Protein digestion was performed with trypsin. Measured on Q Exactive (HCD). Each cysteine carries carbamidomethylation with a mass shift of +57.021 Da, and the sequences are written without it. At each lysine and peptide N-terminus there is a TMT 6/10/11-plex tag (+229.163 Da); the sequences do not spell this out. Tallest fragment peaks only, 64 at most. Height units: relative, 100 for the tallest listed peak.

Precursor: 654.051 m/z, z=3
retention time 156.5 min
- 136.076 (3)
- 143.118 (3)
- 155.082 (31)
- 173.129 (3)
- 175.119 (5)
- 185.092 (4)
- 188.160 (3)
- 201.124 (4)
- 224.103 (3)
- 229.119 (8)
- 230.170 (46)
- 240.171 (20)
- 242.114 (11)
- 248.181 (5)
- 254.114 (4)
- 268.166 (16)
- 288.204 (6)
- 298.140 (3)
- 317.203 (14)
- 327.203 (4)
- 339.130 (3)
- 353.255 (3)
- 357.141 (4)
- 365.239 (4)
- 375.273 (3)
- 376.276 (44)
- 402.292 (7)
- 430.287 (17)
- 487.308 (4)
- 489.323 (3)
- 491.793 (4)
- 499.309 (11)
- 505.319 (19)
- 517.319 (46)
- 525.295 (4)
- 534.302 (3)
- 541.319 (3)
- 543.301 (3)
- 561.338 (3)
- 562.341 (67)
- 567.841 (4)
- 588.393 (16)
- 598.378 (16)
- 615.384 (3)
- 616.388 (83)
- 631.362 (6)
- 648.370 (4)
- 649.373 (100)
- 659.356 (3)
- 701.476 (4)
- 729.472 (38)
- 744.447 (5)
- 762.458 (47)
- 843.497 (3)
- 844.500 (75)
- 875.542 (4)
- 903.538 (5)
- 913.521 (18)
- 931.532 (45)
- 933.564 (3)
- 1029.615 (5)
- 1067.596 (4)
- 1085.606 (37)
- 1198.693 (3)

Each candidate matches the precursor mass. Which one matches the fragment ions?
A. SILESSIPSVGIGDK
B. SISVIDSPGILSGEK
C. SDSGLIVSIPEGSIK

B, peptide SISVIDSPGILSGEK. Count of matched b and y ions: 3 for A, 16 for B and 4 for C.

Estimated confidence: high, 99%
Assignments: 155.082 int PG; 173.129 int IS-CO; 185.092 int SP; 201.124 int IS; 224.103 int SPG-H2O; 229.119 int ID; 230.170 intact tag; 242.114 int SPG; 268.166 int PGI; 317.203 b1; 357.141 int DSPG; 376.276 y1; 402.292 a2; 430.287 b2; 487.308 y2-H2O; 489.323 a3; 499.309 b3-H2O; 505.319 y2; 517.319 b3; 562.341 y3; 588.393 a4; 598.378 b4-H2O; 616.388 b4; 631.362 y4-H2O; 648.370 prec-NH3+++; 649.373 y4; 701.476 a5; 729.472 b5; 744.447 y5-H2O; 762.458 y5; 844.500 b6; 875.542 y6; 903.538 a7; 913.521 b7-H2O; 931.532 b7; 1029.615 y8; 1067.596 b9-H2O; 1085.606 b9; 1198.693 b10